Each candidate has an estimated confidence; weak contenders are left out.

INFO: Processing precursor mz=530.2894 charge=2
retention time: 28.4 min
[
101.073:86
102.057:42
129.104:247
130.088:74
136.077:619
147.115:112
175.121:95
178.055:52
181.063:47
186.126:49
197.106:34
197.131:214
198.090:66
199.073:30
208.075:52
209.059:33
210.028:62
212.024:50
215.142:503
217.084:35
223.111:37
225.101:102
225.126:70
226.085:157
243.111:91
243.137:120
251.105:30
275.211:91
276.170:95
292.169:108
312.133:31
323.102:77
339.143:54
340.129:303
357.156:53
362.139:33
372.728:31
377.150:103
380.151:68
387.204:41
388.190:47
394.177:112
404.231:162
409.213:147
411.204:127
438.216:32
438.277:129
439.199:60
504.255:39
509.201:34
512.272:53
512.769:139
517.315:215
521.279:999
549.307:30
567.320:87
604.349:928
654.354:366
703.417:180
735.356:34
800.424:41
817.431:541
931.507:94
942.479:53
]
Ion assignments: {"y1+ +R": 175.121, "y2+ +T": 276.170, "y3+ +Q": 404.231, "y4+ +L": 517.315, "y5+ +S": 604.349, "y6+ +V": 703.417, "y8+ +NN": 931.507, "b2+ +QN": 243.111, "b3+ +N": 357.156, "y3-NH3+": 387.204, "b2-H2O+": 225.101, "b2-NH3+": 226.085, "b3-H2O+": 339.143, "b3-NH3+": 340.129, "b4-H2O+": 438.216, "b4-NH3+": 439.199, "a1+": 101.073, "precursor-H2O++": 521.279}
Proposed peptide: QNNVSLQTR
Certainty: high, 99%
Modifications: none; Matched intensity: 42%; Bonds covered: 8 of 8; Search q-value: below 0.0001; Observed mass: 1058.564 Da

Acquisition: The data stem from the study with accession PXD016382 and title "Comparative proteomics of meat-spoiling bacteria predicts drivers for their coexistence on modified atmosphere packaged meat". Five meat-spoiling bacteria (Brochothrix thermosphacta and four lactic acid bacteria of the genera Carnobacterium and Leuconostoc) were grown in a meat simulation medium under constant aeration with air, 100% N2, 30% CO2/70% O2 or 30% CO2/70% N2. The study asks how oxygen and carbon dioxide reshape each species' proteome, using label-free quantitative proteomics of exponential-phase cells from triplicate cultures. Sample details: material: bacterial cells; medium: meat simulation medium; time: exponential growth phase. enzyme=trypsin. Fragmentation by HCD; spectra measured on Q Exactive HF-X.